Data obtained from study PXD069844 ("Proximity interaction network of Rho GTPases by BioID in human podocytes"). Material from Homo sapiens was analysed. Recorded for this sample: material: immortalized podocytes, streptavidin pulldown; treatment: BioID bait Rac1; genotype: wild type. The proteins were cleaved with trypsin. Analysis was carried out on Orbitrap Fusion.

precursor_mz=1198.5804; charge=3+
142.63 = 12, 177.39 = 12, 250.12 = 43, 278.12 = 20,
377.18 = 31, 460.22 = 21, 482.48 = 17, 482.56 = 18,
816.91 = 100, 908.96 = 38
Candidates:
#1 NYVTVM[Oxidation]QNNPLTSGLEPSPPQC[Carboxymethyl]DYIRPSLTGK - 0.60
#2 none of these - 0.40
Annotation:
ion	m/z
y14²⁺	816.91
y16²⁺	908.96
b2	278.12
b3	377.18
b4-H2O	460.22
a2	250.12